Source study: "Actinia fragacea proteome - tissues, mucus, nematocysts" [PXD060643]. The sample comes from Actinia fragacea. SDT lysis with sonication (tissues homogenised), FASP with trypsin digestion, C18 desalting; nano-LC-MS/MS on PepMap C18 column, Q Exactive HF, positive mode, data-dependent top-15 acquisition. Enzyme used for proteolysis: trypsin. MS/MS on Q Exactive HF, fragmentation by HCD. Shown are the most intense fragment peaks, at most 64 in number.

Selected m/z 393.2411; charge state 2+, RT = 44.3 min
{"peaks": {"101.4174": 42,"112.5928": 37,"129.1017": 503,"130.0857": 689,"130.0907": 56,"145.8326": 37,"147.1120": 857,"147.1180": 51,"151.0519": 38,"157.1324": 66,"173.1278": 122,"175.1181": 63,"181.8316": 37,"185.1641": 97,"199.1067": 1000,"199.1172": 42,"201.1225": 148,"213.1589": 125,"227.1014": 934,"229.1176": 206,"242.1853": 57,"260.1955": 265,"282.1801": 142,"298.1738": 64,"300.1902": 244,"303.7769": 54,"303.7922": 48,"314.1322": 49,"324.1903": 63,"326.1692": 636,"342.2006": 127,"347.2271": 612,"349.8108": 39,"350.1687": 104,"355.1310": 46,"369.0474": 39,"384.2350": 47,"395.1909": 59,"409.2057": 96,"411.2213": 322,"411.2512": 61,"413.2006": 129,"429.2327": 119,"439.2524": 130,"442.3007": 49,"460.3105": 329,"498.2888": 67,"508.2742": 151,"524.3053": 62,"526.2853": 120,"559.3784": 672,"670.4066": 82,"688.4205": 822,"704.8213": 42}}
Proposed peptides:
* PEVISLK (confidence 0.99)
Mods: none
Precursor error: -2.3 ppm
Share of listed intensity explained: 85%
Source protein: Protein CutA homolog (LOC116297729, A0A6P8I2X6)
Location: 111-117
Neutral mass: 784.468 Da
Cleavage: one end was not made by the enzyme
Residues the ladder does not order: none
Peak assignments:
a2 199.1067
b2 227.1014
y1 147.1120
y6 688.4205
y1-17 130.0857
y5 559.3784
b3 326.1692
y3 347.2271
y1-18 129.1017
y4 460.3105
y2 260.1955
internal VIS 300.1902
internal EV 229.1176
b5-18 508.2742
internal IS 201.1225
internal VIS-18 282.1801
b4 439.2524
internal EVI 342.2006
internal VI 213.1589
internal IS-28 173.1278
b5 526.2853
internal EVIS 429.2327
internal VI-28 185.1641
y6-18 670.4066
a5 498.2888
a3 298.1738
internal EVI-18 324.1903
y2-18 242.1853
y4-18 442.3007
precursor-18(2+) 384.2350